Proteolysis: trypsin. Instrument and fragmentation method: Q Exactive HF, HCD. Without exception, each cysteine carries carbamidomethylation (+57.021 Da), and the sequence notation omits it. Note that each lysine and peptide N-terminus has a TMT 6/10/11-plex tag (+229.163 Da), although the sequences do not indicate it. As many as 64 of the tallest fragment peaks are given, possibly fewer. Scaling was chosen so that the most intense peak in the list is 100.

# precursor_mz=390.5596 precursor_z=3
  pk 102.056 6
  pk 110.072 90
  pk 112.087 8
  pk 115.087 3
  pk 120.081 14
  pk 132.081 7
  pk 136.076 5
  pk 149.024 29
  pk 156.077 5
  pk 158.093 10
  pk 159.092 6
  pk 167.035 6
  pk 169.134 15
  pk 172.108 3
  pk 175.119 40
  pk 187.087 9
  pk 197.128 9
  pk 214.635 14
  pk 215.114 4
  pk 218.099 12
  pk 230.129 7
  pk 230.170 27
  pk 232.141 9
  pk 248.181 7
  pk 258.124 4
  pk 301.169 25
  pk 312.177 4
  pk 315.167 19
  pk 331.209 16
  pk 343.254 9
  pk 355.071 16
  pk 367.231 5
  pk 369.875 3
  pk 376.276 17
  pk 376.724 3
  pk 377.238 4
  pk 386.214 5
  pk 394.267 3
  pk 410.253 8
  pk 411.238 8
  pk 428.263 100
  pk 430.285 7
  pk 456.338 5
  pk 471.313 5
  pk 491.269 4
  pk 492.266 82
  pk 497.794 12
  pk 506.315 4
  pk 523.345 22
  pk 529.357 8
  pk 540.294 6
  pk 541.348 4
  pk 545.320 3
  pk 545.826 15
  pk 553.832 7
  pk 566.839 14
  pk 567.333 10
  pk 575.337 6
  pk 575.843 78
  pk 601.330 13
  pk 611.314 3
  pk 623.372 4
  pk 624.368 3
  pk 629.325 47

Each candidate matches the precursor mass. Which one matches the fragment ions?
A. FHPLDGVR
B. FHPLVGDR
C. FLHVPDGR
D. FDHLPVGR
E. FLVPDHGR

The answer is D.

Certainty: confident, 99%
Peak annotations: 110.072: Imm-H, 112.087: Imm-R-NH3, 120.081: Imm-F, 158.093: y1-NH3, 169.134: int. PV-CO, 175.119: y1, 197.128: int. PV, 214.635: y4++, 215.114: y2-NH3, 230.170: tag ion, 232.141: y2, 315.167: b3++, 331.209: y3, 377.238: b1, 410.253: y4-H2O, 411.238: y4-NH3, 428.263: y4, 492.266: b2, 541.348: y5, 601.330: a3, 611.314: b3-H2O, 629.325: b3